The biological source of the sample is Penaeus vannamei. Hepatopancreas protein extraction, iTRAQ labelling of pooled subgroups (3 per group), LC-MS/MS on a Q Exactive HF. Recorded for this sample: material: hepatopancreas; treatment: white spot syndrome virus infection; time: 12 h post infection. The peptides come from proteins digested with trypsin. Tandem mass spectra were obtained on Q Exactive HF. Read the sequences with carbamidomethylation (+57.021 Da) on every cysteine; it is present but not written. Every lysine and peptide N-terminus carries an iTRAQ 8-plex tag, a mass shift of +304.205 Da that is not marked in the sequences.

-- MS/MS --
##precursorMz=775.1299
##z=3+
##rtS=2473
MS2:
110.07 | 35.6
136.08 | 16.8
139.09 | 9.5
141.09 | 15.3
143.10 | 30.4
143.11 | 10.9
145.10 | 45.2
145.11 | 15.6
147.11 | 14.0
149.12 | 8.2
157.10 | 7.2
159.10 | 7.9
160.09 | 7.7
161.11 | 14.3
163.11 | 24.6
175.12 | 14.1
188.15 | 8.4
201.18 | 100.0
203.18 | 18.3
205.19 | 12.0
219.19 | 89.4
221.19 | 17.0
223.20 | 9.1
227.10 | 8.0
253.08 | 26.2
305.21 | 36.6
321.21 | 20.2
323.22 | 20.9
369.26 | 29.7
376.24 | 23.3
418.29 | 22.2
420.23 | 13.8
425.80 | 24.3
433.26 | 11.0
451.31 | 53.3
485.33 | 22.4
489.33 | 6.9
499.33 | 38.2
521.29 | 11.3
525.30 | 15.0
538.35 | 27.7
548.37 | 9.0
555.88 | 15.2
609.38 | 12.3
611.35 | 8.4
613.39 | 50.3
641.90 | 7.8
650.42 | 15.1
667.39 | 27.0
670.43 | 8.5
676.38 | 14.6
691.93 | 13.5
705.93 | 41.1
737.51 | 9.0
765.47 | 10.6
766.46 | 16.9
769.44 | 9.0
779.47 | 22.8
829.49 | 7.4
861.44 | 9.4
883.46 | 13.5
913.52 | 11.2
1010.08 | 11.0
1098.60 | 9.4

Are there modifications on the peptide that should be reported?
Nope.

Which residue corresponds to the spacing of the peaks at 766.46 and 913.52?
The observed gap, 147.06, agrees with the residue mass of phenylalanine (F), 147.07.

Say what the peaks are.
y1 +K (451.31); y2 +S (538.35); y3 +E (667.39); y4 +V (766.46); y5 +F (913.52); y7 +GQ (1098.60); b1 +K (737.51); b1²⁺ (369.26); b2²⁺ +L (425.80); b3²⁺ +F (499.33); b4²⁺ +I (555.88); b5²⁺ +D (613.39); b6²⁺ +G (641.90); b7²⁺ +Q (705.93); b8²⁺ +F (779.47); precursor-NH3³⁺ (769.44); intact tag (305.21)

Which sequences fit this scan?
KLFIDGQFVESK
Certainty: 99%
Close rivals: none found

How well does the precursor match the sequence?
The calculated value is m/z 775.1311, and the resulting error is -1.6 ppm.

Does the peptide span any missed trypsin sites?
missed=1; after K1.

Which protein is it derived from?
Probable methylmalonate-semialdehyde/malonate-semialdehyde dehydrogenase [acylating], mitochondrial (C7M84_007473, A0A423TC54), residues 66 to 77.

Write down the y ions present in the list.
y1, y2, y3, y4, y5 and y7.